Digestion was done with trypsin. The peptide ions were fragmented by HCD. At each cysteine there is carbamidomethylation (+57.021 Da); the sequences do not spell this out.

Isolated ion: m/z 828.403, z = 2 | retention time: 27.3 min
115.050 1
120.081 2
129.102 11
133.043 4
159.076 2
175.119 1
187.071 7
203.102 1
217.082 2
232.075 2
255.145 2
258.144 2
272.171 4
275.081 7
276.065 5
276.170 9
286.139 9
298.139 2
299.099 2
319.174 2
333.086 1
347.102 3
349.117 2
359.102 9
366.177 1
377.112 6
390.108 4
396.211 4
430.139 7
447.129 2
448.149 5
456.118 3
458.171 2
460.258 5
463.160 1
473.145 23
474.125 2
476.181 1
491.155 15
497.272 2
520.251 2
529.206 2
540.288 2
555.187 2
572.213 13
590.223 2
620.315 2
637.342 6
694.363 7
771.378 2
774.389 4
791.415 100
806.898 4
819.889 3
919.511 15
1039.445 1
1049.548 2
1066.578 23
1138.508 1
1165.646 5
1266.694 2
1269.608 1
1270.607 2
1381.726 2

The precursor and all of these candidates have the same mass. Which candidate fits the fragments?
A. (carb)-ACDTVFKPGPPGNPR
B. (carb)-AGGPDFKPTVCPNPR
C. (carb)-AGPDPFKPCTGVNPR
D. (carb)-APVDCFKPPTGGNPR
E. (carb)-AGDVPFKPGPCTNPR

Option A: (carb)-ACDTVFKPGPPGNPR. How many b and y ions does each candidate match? 19 for A, 5 for B, 5 for C, 5 for D and 5 for E.

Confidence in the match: 0.99
Annotation:
791.415 → y8
1066.578 → y10
473.145 → b4-H2O
919.511 → y9
491.155 → b4
572.213 → b5-H2O
359.102 → internal CDT-H2O
276.170 → internal FK
694.363 → y7
275.081 → b2
637.342 → y6
377.112 → internal CDT
1165.646 → y11
460.258 → y9++
276.065 → internal CD
390.108 → b3
133.043 → imm(C(cam))
774.389 → y8-NH3
272.171 → y2
396.211 → y8++
819.889 → precursor-NH3++
120.081 → imm(F)
620.315 → y6-NH3
520.251 → internal PGPPGN
1381.726 → y13
255.145 → y2-NH3
217.082 → internal DT
1266.694 → y12
540.288 → y5
1049.548 → y10-NH3
590.223 → b5
771.378 → y14++
476.181 → internal CDTV
175.119 → y1
115.050 → b1
463.160 → a4
366.177 → internal PPGN